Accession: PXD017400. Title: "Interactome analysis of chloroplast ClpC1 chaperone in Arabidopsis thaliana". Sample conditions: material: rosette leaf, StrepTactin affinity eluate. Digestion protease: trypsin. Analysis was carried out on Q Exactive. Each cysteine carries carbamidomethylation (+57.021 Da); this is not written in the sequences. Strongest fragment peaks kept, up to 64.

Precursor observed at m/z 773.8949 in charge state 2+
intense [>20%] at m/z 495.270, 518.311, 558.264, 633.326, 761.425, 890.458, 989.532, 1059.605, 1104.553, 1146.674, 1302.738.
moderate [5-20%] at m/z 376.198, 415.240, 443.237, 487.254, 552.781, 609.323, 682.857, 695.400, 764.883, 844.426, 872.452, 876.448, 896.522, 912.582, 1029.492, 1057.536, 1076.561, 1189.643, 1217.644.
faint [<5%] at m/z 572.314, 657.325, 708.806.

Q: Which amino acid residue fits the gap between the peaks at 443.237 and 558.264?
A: The gap equals 115.027 and corresponds to aspartate (D), which has a residue mass of 115.027.

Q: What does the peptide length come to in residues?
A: It contains 13 residues.

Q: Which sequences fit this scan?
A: [Gln->pyro-Glu]-QAFLDVEKDLTER
Confidence: confident, 99%

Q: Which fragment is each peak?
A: b4 (443.24), y8^2+ (495.27), y9^2+ (552.78), b5 (558.26), y10^2+ (609.32), y5 (633.33), b6 (657.33), y11^2+ (682.86), y6 (761.43), prec-18^2+ (764.88), y7-18 (872.45), y7 (890.46), y8 (989.53), b9 (1029.49), y9 (1104.55), y10 (1217.64)

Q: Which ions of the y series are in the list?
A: y5, y6, y7, y8, y9, y10 and y11.

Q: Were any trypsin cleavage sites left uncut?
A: Cleavage was missed after K8, for a total of 1.

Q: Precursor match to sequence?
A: The deviation from the calculated m/z of 773.8910 is +5.0 ppm.